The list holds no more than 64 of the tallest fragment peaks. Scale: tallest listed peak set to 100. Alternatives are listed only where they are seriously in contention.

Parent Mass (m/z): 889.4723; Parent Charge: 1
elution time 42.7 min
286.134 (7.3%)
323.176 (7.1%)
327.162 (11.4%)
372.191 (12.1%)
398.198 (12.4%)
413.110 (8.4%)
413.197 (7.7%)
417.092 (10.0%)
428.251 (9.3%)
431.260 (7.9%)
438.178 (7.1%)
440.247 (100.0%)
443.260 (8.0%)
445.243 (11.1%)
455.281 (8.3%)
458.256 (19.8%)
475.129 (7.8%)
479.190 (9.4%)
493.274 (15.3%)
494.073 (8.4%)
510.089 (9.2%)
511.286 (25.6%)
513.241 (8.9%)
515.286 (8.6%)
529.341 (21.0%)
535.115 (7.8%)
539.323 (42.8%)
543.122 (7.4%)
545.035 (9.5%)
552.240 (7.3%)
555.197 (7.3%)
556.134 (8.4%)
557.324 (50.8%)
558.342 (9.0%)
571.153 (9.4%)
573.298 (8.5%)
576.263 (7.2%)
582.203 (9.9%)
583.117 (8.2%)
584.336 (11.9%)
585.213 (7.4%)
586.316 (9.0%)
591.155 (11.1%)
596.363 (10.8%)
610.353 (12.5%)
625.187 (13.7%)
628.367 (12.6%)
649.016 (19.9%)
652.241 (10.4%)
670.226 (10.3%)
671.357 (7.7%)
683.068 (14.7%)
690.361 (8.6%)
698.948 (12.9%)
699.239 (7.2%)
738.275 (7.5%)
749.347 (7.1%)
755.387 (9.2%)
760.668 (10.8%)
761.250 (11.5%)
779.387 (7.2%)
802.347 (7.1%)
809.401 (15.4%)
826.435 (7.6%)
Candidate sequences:
* TVLSGVAGW (secure, 99%)
Calculated mass: 888.4705 Da
Explained intensity: 34%
Bonds covered: 4 of 8
Observed mass: 888.465 Da
Order not shown by the fragments: T1-L3, S4-G5, G8-W9
Labelled peaks:
m/z 440.247: b5-H2O
m/z 557.324: b6
m/z 539.323: b6-H2O
m/z 529.341: a6
m/z 458.256: b5
m/z 628.367: b7
m/z 610.353: b7-H2O
m/z 671.357: y7-H2O
m/z 576.263: y6

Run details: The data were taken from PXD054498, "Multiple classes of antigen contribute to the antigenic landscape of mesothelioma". Species: Homo sapiens. The sample: material: pleural effusion cells; clinical group: epithelioid malignant pleural mesothelioma; extract: HLA class I peptides (W6/32 immunoprecipitation). No protease step here; the peptides were measured undigested. Instrument of acquisition: Bruker Daltonics timsTOF series.